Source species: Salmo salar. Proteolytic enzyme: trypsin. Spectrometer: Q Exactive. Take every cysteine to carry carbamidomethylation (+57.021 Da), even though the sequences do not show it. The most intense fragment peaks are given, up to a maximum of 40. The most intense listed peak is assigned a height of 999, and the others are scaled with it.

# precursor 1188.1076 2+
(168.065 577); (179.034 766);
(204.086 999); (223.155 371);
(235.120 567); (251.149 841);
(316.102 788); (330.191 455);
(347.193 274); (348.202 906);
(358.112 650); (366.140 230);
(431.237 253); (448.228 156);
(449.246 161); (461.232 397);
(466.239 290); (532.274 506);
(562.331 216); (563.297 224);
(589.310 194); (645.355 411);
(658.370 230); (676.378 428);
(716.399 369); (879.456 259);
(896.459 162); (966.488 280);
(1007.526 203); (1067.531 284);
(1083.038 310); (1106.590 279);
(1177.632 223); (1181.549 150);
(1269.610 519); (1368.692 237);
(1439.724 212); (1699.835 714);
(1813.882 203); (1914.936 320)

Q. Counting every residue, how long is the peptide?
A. Residues: 22.

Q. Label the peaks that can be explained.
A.
y3+: 347.19
y4+: 461.23
y5+: 532.27
y6+: 645.36
y7+: 716.40
y8+: 879.46
y9+: 966.49
y10+: 1067.53
y12+: 1269.61
y13+: 1368.69
y14+: 1439.72
y16+: 1699.84
y17+: 1813.88
y18+: 1914.94
y20++: 1083.04
b3+: 348.20
b5+: 562.33
b6+: 676.38
b9+: 1007.53
b10+: 1106.59
b11+: 1177.63
b11++: 589.31
y11-NH3+: 1181.55
b3-H2O+: 330.19
b6-H2O+: 658.37
int HL-CO: 223.16
int PH: 235.12
int HL: 251.15
int HLTN: 466.24
int PHLTN: 563.30

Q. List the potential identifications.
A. LPHLTNPYAVAMTSYALANAEK [very high, 99%]

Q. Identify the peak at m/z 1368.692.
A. The peak at m/z 1368.692 is the ion y13+, which here means the last 13 residues (VAMTSYALANAEK), charge 1+.

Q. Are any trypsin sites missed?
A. Missed cleavages: none.

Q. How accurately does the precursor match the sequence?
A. We calculate m/z 1188.1068, so the error is +0.6 ppm.